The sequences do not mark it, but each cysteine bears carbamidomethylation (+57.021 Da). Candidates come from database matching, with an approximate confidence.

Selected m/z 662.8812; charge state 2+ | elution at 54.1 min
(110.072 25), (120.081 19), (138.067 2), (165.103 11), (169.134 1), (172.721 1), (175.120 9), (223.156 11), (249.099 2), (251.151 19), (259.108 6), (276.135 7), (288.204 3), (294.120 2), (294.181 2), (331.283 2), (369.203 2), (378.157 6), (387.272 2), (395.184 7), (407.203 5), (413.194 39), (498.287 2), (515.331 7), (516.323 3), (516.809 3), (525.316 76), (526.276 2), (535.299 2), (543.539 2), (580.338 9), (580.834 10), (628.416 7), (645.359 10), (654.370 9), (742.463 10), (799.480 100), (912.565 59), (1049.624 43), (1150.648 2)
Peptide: FQHLGNLQVLR
Conf.: firm
Mods: none; Formula: C60H97N19O15; Mass error: +5.0 ppm; Matched intensity: 88%; Backbone bonds with an ion: 9 of 10; Species: Homo sapiens; Neutral mass: 1323.748 Da
Fragment matches:
(110.072 25) imm(H), (120.081 19) imm(F), (138.067 2) unassigned, (165.103 11) unassigned, (169.134 1) unassigned, (172.721 1) unassigned, (175.120 9) y1, (223.156 11) int(HL-CO), (249.099 2) unassigned, (251.151 19) int(HL), (259.108 6) b2-NH3, (276.135 7) b2, (288.204 3) y2, (294.120 2) unassigned, (294.181 2) unassigned, (331.283 2) unassigned, (369.203 2) unassigned, (378.157 6) unassigned, (387.272 2) y3, (395.184 7) b3-H2O, (407.203 5) unassigned, (413.194 39) b3, (498.287 2) a4, (515.331 7) y4, (516.323 3) unassigned, (516.809 3) unassigned, (525.316 76) y9(2+), (526.276 2) b4, (535.299 2) unassigned, (543.539 2) unassigned, (580.338 9) unassigned, (580.834 10) y10-NH3(2+), (628.416 7) y5, (645.359 10) unassigned, (654.370 9) precursor-NH3(2+), (742.463 10) y6, (799.480 100) y7, (912.565 59) y8, (1049.624 43) y9, (1150.648 2) b10

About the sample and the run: The sample analysed here came from Homo sapiens. Fragmentation mode: HCD.